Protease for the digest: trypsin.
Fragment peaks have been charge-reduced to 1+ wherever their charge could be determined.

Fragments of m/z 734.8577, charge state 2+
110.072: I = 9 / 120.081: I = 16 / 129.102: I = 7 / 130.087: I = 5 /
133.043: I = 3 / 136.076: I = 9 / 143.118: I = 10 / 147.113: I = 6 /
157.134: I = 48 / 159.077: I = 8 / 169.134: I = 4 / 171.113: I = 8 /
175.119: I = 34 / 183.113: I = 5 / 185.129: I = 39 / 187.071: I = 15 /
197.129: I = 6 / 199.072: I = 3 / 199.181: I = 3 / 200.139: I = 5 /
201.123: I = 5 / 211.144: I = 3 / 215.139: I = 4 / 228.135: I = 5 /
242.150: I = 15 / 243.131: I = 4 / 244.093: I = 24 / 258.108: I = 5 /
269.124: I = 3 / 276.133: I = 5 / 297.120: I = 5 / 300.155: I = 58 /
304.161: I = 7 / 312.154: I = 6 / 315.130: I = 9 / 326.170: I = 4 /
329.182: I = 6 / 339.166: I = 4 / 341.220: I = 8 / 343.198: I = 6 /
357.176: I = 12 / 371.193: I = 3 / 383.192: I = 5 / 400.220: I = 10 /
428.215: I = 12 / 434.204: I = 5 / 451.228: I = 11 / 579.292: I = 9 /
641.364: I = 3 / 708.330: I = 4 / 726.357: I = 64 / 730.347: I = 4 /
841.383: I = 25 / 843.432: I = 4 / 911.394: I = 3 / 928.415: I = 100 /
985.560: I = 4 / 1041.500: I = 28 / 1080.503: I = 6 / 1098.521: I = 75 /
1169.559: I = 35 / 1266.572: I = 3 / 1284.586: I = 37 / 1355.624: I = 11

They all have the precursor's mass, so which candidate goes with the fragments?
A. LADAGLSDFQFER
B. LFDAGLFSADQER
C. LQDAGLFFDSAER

A, which is LADAGLSDFQFER. Looking at matched b and y ions, we get 16 for A, 3 for B and 7 for C.

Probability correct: 99%
Fragment assignments: 120.081: imm. F, 143.118: int(GL-CO), 157.134: a2, 159.077: int(AD-CO), 171.113: int(GL), 175.119: y1, 183.113: int(LS-H2O), 185.129: b2, 187.071: int(AD), 201.123: int(LS), 242.150: int(AGL), 244.093: int(DAG), 258.108: int(ADA), 276.133: int(FQ), 300.155: b3, 304.161: y2, 315.130: int(ADAG), 329.182: int(AGLS), 343.198: a4, 357.176: int(DAGL), 371.193: b4, 400.220: a5, 428.215: b5, 434.204: y3-NH3, 451.228: y3, 579.292: y4, 726.357: y5, 841.383: y6, 911.394: y7-NH3, 928.415: y7, 1041.500: y8, 1080.503: y9-H2O, 1098.521: y9, 1169.559: y10, 1266.572: y11-H2O, 1284.586: y11, 1355.624: y12